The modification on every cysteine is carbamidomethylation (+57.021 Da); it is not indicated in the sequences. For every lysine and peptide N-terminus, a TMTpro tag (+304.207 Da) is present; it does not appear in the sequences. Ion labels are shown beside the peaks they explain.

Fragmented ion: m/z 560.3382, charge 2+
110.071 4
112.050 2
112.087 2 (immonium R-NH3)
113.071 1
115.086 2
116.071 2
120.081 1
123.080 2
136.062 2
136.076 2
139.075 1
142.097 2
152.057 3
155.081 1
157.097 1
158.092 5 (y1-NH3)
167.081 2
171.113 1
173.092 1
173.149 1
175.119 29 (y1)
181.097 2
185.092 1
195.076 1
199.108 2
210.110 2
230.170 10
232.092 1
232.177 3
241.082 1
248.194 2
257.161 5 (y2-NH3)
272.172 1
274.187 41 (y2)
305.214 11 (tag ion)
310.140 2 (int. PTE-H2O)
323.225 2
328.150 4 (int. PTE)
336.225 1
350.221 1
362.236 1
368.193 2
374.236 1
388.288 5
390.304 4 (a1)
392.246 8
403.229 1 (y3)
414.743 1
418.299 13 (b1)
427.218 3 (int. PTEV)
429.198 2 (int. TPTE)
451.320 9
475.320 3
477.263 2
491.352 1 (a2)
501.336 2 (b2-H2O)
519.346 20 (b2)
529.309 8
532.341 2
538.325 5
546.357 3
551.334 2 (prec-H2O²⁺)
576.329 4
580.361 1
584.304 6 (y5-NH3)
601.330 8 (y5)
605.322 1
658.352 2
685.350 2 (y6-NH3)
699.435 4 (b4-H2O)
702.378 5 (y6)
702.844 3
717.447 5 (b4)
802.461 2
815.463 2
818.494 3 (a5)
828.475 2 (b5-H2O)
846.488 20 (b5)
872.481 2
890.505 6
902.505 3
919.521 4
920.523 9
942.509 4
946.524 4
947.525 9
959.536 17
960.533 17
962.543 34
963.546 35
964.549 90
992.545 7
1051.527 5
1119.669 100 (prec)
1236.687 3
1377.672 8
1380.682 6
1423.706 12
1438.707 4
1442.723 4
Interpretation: LTPTEVR
Conf.: high
PTMs: only the fixed ones; Formula: C43[13C]7H87N11[15N]2O15; Intensity explained: 42%; Source protein: Proteasome subunit alpha type-2 (Psma2, P49722); Position in protein: 221-227; Protein's organism: Mus musculus; Measured neutral mass: 1118.662 Da

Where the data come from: Material from Mus musculus was analysed. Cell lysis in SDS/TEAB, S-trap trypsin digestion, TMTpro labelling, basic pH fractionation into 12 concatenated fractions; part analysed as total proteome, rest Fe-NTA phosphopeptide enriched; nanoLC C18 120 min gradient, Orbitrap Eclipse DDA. Proteolysis: trypsin.